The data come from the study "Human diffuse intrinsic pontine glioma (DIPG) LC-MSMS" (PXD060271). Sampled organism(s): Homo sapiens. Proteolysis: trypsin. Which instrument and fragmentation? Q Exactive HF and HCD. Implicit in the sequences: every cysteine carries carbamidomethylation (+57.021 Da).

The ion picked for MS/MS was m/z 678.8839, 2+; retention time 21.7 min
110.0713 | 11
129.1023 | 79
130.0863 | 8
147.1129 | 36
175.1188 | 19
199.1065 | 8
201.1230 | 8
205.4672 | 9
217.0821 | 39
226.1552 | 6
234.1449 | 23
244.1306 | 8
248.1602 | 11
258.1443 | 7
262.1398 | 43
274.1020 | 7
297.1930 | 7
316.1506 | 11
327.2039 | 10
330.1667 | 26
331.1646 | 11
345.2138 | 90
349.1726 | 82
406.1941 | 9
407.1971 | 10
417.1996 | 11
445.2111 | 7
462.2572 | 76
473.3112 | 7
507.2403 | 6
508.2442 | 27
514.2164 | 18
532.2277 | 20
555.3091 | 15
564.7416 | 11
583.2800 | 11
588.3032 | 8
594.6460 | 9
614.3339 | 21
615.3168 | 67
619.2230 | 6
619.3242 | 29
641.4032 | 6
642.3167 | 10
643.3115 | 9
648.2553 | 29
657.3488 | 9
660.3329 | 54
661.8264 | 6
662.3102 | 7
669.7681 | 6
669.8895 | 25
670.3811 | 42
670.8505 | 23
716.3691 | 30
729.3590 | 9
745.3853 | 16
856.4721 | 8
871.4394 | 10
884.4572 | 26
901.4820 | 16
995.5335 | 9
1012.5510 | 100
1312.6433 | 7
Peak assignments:
| m/z | ion |
|---|---|
| 129.10 | y1-H2O |
| 130.09 | y1-NH3 |
| 147.11 | y1 |
| 248.16 | y2 |
| 258.14 | int SVA |
| 297.19 | int PAK |
| 327.20 | y3-H2O |
| 345.21 | y3 |
| 473.31 | y4 |
| 555.31 | b11^2 |
| 588.30 | b6 |
| 641.40 | y6 |
| 669.89 | p-H2O^2 |
| 670.38 | p-NH3^2 |
| 716.37 | b7 |
| 884.46 | b9 |
| 995.53 | b10-NH3 |
| 1012.55 | b10 |
Candidates, best first:
1) RSVASSQPAKPTK (prob. 99%)
Mods: none | Chemical formula: C57H101N19O19 | Calculated mass: 1355.7521 Da | Precursor mass error: +0.8 ppm | Explained intensity: 37% | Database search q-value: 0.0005 | Protein: Tight junction protein 1 (TJP1, Q07157) | Protein's organism: Homo sapiens | Neutral mass: 1355.753 Da